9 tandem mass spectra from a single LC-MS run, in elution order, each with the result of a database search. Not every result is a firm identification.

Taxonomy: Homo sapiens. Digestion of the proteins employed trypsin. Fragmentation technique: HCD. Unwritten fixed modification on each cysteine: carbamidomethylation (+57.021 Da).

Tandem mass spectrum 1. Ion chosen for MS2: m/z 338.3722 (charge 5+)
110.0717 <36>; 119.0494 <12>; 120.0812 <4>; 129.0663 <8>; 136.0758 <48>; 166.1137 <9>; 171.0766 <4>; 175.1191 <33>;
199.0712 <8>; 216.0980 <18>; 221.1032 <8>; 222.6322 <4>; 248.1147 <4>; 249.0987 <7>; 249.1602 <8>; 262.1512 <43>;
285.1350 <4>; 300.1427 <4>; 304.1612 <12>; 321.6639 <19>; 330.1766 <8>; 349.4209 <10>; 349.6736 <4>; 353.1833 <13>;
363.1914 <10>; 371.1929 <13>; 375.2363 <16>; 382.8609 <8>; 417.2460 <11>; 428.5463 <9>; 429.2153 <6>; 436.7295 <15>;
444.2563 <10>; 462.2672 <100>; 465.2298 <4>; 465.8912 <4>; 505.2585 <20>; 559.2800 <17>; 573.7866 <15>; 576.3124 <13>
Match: YLQHHHFHQERR
Assignment confidence: near certain
Cleavages seen: 7 of 11; Precursor neutral mass: 1686.825 Da
Peaks accounted for: 175.1191 [y1]; 166.1137 [y2²⁺]; 363.1914 [y5²⁺]; 436.7295 [y6²⁺]; 505.2585 [y7²⁺]; 573.7866 [y8²⁺]; 382.8609 [y8³⁺]; 428.5463 [y9³⁺]; 249.1602 [a2]; 110.0717 [Imm-H]; 120.0812 [Imm-F]; 136.0758 [Imm-Y]

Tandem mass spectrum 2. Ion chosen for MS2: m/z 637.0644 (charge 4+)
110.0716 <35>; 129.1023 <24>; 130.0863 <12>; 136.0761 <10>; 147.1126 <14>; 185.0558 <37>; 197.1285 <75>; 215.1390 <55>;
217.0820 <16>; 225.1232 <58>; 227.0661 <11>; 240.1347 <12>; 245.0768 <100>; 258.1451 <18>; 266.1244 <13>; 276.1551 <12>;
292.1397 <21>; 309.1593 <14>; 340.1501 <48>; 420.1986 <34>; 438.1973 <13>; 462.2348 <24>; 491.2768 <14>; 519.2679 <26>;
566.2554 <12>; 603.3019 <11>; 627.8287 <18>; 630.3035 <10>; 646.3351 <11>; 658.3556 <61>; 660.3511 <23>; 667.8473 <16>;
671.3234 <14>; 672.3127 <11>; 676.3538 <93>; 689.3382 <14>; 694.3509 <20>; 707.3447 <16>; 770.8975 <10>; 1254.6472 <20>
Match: ELDEPGHQVSTPPNEQKPVWEK at M+1
Assignment confidence: very likely
Cleavages seen: 6 of 21; Precursor neutral mass: 2544.228 Da (M+1 peak)
Peaks accounted for: 147.1126 [y1]; 276.1551 [y2]; 462.2348 [y3]; 658.3556 [y5]; 1254.6472 [y10]; 627.8287 [y10²⁺]; 676.3538 [y11²⁺]; 129.1023 [y1-H2O]; 130.0863 [y1-NH3]; 258.1451 [y2-H2O]; 225.1232 [b2-H2O]; 340.1501 [b3-H2O]; 215.1390 [a2]; 197.1285 [int(PV)]; 217.0820 [int(DE-CO)]; 227.0661 [int(DE-H2O)]; 245.0768 [int(DE)]; 266.1244 [int(HQ)]; 292.1397 [int(PGH)]; 420.1986 [int(PGHQ)]; 438.1973 [int(PPNE)]; 519.2679 [int(PGHQV)]; 566.2554 [int(PPNEQ)]; 694.3509 [int(PPNEQK)]; 110.0716 [Imm-H]

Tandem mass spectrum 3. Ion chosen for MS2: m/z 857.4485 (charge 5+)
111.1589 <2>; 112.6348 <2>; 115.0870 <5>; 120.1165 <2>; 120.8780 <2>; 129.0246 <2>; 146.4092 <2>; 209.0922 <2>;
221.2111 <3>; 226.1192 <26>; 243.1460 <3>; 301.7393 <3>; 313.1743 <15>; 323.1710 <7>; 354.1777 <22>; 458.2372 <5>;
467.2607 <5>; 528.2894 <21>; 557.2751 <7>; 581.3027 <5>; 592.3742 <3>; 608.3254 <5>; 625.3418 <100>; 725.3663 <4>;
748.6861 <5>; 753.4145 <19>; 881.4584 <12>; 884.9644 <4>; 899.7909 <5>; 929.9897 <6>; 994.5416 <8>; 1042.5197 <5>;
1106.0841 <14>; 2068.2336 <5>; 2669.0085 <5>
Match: KLSDHPPTLPLQQHQHQPQPPQYAPAPQQLQQPPQQR at M+1
Assignment confidence: toss-up
Precursor neutral mass: 4282.206 Da (M+1 peak)
Peaks accounted for: 528.2894 [y4]; 625.3418 [y5]; 313.1743 [y5²⁺]; 881.4584 [y7]; 994.5416 [y8]; 581.3027 [b5]; 1106.0841 [b19²⁺]; 226.1192 [int(QP)]; 323.1710 [int(PQP)]; 354.1777 [int(QPQ)]; 467.2607 [int(PLQQ)]; 557.2751 [int(PPQYA)]

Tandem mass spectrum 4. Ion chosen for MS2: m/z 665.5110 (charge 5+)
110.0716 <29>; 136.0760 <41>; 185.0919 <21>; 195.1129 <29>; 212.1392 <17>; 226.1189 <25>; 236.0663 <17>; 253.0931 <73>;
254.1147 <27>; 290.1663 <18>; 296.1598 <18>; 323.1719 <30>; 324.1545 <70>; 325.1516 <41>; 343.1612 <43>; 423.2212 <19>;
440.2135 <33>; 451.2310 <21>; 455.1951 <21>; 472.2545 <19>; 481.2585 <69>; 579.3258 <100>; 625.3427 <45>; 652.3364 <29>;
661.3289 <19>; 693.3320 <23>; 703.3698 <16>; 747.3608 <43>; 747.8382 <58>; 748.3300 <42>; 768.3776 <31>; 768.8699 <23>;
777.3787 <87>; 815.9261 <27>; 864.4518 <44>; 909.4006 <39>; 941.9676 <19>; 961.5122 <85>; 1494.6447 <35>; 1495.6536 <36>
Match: YYHSPTNTVHMYPPEMAPSSAPPSTPPTHK at M+1
Assignment confidence: toss-up
Precursor neutral mass: 3322.519 Da (M+1 peak)
Peaks accounted for: 579.3258 [y5]; 290.1663 [y5²⁺]; 864.4518 [y8]; 961.5122 [y9]; 481.2585 [y9²⁺]; 652.3364 [y13²⁺]; 1494.6447 [b12]; 909.4006 [b15²⁺]; 472.2545 [y9-H2O²⁺]; 296.1598 [int(TPP)]; 324.1545 [int(PPE)]; 343.1612 [int(APSS)]; 440.2135 [int(PSSAP)]; 455.1951 [int(PPEM)]; 110.0716 [Imm-H]; 136.0760 [Imm-Y]; 1495.6536 [b12 13C]

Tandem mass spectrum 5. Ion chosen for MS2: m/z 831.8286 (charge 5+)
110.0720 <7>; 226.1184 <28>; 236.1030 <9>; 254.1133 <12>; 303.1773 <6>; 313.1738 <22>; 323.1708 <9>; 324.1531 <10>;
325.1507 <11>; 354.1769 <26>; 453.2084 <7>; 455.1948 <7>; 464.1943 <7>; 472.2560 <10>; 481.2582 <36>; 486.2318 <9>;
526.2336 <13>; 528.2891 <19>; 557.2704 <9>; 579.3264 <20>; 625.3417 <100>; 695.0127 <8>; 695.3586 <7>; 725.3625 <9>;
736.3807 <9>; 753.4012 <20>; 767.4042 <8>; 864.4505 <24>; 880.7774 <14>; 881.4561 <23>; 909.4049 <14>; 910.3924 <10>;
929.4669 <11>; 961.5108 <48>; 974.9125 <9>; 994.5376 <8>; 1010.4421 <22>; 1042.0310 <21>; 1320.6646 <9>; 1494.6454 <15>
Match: LSDHPPTLPLQQHQHQPQPPQYAPAPQQLQQPPQQR at M+1
Assignment confidence: very likely
Cleavages seen: 9 of 35; Precursor neutral mass: 4154.107 Da (M+1 peak)
Peaks accounted for: 303.1773 [y2]; 528.2891 [y4]; 625.3417 [y5]; 313.1738 [y5²⁺]; 753.4012 [y6]; 881.4561 [y7]; 994.5376 [y8]; 453.2084 [b4]; 929.4669 [b16²⁺]; 1042.0310 [b18²⁺]; 695.0127 [b18³⁺]; 736.3807 [y6-NH3]; 323.1708 [int(PQP)]; 354.1769 [int(QPQ)]; 486.2318 [int(PPQY)]; 557.2704 [int(PPQYA)]; 110.0720 [Imm-H]

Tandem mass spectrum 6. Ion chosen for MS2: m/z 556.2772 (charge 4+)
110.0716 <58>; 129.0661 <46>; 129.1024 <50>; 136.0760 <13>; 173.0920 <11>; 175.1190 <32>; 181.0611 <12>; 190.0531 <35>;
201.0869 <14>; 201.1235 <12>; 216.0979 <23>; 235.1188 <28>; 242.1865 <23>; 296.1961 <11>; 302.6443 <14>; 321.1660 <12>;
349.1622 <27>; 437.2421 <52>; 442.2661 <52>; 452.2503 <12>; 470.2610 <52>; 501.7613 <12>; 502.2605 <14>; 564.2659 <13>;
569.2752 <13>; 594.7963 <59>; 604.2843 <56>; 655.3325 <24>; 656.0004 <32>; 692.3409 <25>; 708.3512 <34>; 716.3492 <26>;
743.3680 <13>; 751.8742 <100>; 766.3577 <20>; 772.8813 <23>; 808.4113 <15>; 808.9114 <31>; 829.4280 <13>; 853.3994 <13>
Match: [Carbamyl]-SQGGPHLSGAVGEEIRPSMNR
Assignment confidence: very likely
Cleavages seen: 9 of 20; Precursor neutral mass: 2221.080 Da
Peaks accounted for: 175.1190 [y1]; 604.2843 [y5]; 302.6443 [y5²⁺]; 437.2421 [y7²⁺]; 501.7613 [y8²⁺]; 594.7963 [y10²⁺]; 708.3512 [y13²⁺]; 751.8742 [y14²⁺]; 808.4113 [y15²⁺]; 655.3325 [y19³⁺]; 743.3680 [y6-NH3]; 129.0661 [int(GA)]; 201.1235 [int(LS)]; 216.0979 [int(SGA)]; 235.1188 [int(PH)]; 349.1622 [int(GGPH)]; 110.0716 [Imm-H]; 502.2605 [y8²⁺ 13C]

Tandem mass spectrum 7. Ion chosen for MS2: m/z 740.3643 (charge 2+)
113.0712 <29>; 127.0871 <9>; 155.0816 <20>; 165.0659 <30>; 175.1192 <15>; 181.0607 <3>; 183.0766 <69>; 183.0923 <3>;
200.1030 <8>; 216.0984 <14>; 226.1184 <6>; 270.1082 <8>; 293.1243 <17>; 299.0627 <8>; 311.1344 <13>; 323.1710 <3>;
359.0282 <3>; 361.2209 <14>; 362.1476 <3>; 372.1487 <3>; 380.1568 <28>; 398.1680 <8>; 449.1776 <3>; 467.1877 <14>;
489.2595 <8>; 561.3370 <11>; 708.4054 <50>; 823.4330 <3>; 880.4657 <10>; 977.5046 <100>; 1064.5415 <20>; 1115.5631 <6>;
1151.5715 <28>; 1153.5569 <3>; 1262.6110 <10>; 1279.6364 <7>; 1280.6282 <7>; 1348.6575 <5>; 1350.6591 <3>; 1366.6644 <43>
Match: [Acetyl]-ASQSSPGDFSISVR
Assignment confidence: very likely
Cleavages seen: 10 of 13; Precursor neutral mass: 1478.714 Da
Peaks accounted for: 175.1192 [y1]; 361.2209 [y3]; 561.3370 [y5]; 708.4054 [y6]; 823.4330 [y7]; 977.5046 [y9]; 489.2595 [y9²⁺]; 1064.5415 [y10]; 1151.5715 [y11]; 1279.6364 [y12]; 1366.6644 [y13]; 1262.6110 [y12-NH3]; 1348.6575 [y13-H2O]; 183.0766 [b2-H2O]; 311.1344 [b3-H2O]; 398.1680 [b4-H2O]; 127.0871 [int(PG-CO)]; 155.0816 [int(PG)]; 216.0984 [int(SQ)]; 270.1082 [int(PGD)]

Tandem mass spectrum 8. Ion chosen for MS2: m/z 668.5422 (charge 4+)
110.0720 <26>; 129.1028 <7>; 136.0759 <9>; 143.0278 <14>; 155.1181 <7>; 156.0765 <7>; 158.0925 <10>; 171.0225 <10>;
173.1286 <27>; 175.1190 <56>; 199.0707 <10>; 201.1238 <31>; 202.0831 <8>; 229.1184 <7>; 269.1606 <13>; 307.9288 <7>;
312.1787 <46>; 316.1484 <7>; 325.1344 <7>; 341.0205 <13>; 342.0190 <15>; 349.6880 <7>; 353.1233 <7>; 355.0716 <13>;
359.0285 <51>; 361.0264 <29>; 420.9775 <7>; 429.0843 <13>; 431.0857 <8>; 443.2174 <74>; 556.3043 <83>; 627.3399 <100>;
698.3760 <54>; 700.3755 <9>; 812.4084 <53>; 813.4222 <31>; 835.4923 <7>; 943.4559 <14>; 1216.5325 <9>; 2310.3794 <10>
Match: GGSLDIN[Deamidated]DGHCGTGLGSEMNAALMHR
Assignment confidence: likely
Also possible: GGSLDINDGHCGTGLGSEMNAALMHR at M+1 - long shot
A deamidated peptide is hard to tell from a heavier isotope of the unmodified one.
Precursor neutral mass: 2670.140 Da
Peaks accounted for for the first candidate: 175.1190 [y1]; 312.1787 [y2]; 443.2174 [y3]; 556.3043 [y4]; 627.3399 [y5]; 698.3760 [y6]; 349.6880 [y6²⁺]; 812.4084 [y7]; 943.4559 [y8]; 1216.5325 [y11]; 202.0831 [b3]; 158.0925 [y1-NH3]; 173.1286 [int(SL-CO)]; 201.1238 [int(SL)]; 229.1184 [int(LD)]; 316.1484 [int(SLD)]; 110.0720 [Imm-H]

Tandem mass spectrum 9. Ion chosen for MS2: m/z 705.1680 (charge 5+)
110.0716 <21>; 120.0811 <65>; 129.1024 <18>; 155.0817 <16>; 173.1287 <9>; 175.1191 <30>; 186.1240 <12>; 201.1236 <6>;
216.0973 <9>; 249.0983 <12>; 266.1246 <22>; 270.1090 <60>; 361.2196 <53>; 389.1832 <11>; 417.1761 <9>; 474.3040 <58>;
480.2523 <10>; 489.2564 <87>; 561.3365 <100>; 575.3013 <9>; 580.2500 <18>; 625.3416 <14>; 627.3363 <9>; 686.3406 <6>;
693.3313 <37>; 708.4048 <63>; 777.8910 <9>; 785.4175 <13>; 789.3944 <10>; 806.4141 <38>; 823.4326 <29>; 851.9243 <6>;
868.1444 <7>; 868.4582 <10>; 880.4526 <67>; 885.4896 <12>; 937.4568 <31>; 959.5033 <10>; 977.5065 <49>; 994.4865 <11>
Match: HQAENLLMGKEVGFFIIRASQSSPGDFSISVR at M+1
Assignment confidence: very likely
Cleavages seen: 15 of 31; Precursor neutral mass: 3520.804 Da (M+1 peak)
Peaks accounted for: 175.1191 [y1]; 361.2196 [y3]; 474.3040 [y4]; 561.3365 [y5]; 708.4048 [y6]; 823.4326 [y7]; 880.4526 [y8]; 977.5065 [y9]; 489.2564 [y9²⁺]; 266.1246 [b2]; 580.2500 [b5]; 693.3313 [b6]; 806.4141 [b7]; 937.4568 [b8]; 994.4865 [b9]; 777.8910 [b14²⁺]; 959.5033 [y9-H2O]; 480.2523 [y9-H2O²⁺]; 249.0983 [b2-NH3]; 789.3944 [b7-NH3]; 155.0817 [int(PG)]; 173.1287 [int(SI-CO)]; 186.1240 [int(GK)]; 201.1236 [int(SI)]; 216.0973 [int(SQ)]; 270.1090 [int(PGD)]; 417.1761 [int(PGDF)]; 110.0716 [Imm-H]; 120.0811 [Imm-F]